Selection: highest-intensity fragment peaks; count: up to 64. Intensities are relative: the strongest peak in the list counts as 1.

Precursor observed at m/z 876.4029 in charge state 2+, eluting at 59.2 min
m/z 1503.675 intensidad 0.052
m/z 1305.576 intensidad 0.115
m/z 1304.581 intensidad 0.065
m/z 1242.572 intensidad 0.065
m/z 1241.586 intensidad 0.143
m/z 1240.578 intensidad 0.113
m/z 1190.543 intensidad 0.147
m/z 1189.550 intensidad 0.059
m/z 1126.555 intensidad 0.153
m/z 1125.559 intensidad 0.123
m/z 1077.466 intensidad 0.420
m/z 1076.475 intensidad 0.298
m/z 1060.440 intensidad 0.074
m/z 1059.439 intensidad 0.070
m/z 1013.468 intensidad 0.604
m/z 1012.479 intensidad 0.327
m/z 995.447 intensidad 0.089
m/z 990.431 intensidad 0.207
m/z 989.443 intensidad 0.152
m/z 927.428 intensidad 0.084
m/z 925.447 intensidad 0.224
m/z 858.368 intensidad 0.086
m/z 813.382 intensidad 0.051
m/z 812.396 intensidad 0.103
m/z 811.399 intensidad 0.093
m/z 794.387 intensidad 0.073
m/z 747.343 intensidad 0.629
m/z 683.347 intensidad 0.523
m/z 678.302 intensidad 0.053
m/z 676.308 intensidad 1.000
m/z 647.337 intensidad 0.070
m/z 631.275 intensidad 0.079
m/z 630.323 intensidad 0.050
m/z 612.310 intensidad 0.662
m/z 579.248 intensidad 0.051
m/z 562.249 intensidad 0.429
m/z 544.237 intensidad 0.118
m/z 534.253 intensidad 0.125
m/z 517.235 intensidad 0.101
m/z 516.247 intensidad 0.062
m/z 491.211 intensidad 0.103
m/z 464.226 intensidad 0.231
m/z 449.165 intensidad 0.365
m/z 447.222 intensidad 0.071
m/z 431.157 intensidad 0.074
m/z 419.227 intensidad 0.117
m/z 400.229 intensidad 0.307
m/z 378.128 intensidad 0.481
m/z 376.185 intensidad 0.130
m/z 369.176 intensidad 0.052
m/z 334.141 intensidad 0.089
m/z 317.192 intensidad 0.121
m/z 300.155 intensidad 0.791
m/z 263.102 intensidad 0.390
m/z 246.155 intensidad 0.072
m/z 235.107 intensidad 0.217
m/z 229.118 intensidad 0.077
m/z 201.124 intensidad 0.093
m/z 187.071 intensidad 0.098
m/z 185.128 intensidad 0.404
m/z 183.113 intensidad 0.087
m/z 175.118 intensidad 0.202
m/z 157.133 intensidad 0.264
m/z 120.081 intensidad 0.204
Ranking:
* IADFDLSN[Deamidated]QAPDM[Oxidation]AAR (confidence 80%)
* IADFDLSNQ[Deamidated]APDM[Oxidation]AAR (confidence 10%)
The fragments leave the site open.
Observed mass: 1750.791 Da
Annotated peaks for the leading candidate:
m/z 1503.675 intensidad 0.052 = y14-CH4SO
m/z 1305.576 intensidad 0.115 = y12
m/z 1304.581 intensidad 0.065 = ?
m/z 1242.572 intensidad 0.065 = ?
m/z 1241.586 intensidad 0.143 = ?
m/z 1240.578 intensidad 0.113 = ?
m/z 1190.543 intensidad 0.147 = y11
m/z 1189.550 intensidad 0.059 = ?
m/z 1126.555 intensidad 0.153 = ?
m/z 1125.559 intensidad 0.123 = ?
m/z 1077.466 intensidad 0.420 = y10
m/z 1076.475 intensidad 0.298 = ?
m/z 1060.440 intensidad 0.074 = y10-NH3
m/z 1059.439 intensidad 0.070 = ?
m/z 1013.468 intensidad 0.604 = y10-CH4SO
m/z 1012.479 intensidad 0.327 = ?
m/z 995.447 intensidad 0.089 = ?
m/z 990.431 intensidad 0.207 = y9
m/z 989.443 intensidad 0.152 = ?
m/z 927.428 intensidad 0.084 = ?
m/z 925.447 intensidad 0.224 = ?
m/z 858.368 intensidad 0.086 = y8-NH3
m/z 813.382 intensidad 0.051 = ?
m/z 812.396 intensidad 0.103 = ?
m/z 811.399 intensidad 0.093 = y8-CH4SO
m/z 794.387 intensidad 0.073 = ?
m/z 747.343 intensidad 0.629 = y7
m/z 683.347 intensidad 0.523 = y7-CH4SO
m/z 678.302 intensidad 0.053 = ?
m/z 676.308 intensidad 1.000 = y6
m/z 647.337 intensidad 0.070 = ?
m/z 631.275 intensidad 0.079 = ?
m/z 630.323 intensidad 0.050 = ?
m/z 612.310 intensidad 0.662 = y6-CH4SO
m/z 579.248 intensidad 0.051 = y5
m/z 562.249 intensidad 0.429 = b5
m/z 544.237 intensidad 0.118 = b5-H2O
m/z 534.253 intensidad 0.125 = a5
m/z 517.235 intensidad 0.101 = ?
m/z 516.247 intensidad 0.062 = ?
m/z 491.211 intensidad 0.103 = internal DFDL
m/z 464.226 intensidad 0.231 = y4
m/z 449.165 intensidad 0.365 = internal ADFD
m/z 447.222 intensidad 0.071 = b4
m/z 431.157 intensidad 0.074 = internal APDM[Oxidation]
m/z 419.227 intensidad 0.117 = a4
m/z 400.229 intensidad 0.307 = y4-CH4SO
m/z 378.128 intensidad 0.481 = internal DFD
m/z 376.185 intensidad 0.130 = internal FDL
m/z 369.176 intensidad 0.052 = ?
m/z 334.141 intensidad 0.089 = internal ADF
m/z 317.192 intensidad 0.121 = y3
m/z 300.155 intensidad 0.791 = b3
m/z 263.102 intensidad 0.390 = internal DF
m/z 246.155 intensidad 0.072 = y2
m/z 235.107 intensidad 0.217 = internal DF-CO
m/z 229.118 intensidad 0.077 = internal DL
m/z 201.124 intensidad 0.093 = internal LS
m/z 187.071 intensidad 0.098 = internal AD
m/z 185.128 intensidad 0.404 = b2
m/z 183.113 intensidad 0.087 = internal LS-H2O
m/z 175.118 intensidad 0.202 = y1
m/z 157.133 intensidad 0.264 = a2
m/z 120.081 intensidad 0.204 = imm F

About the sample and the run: The biological material was derived from Arabidopsis thaliana. Peptides were generated by digestion with trypsin. How were the spectra acquired? On Q Exactive HF, using HCD.